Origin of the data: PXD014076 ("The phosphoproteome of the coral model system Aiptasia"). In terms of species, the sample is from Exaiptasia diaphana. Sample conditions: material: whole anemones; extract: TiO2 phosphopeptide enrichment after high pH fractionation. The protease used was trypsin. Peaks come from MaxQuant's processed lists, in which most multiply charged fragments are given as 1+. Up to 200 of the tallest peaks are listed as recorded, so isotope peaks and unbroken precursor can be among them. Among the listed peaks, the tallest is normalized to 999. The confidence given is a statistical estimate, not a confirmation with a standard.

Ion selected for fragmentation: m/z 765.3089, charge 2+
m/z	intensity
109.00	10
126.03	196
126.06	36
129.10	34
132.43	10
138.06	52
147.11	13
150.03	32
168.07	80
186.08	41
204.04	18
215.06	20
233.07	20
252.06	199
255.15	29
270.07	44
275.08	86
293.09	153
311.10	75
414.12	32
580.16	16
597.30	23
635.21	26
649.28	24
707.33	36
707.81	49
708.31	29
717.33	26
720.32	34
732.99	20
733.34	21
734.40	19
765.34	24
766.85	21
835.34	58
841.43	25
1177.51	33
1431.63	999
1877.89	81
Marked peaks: [(147.11, "y1 +K"), (649.28, "y7"), (720.32, "y8 +A"), (835.34, "y9 +D"), (1177.51, "y12 +DNI"), (129.10, "y1-H2O"), (255.15, "b3-H3PO4"), (597.30, "b6-H3PO4")]
Putative peptide: GS[Phospho]KDNIDAGSDGGEK, 90%
Modifications: phosphorylation on S2
Calculated mass: 1528.6043 Da
Intensity explained: 9%
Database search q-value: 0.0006
Residues the ladder does not order: G1-K3, D4-I6, G9-E14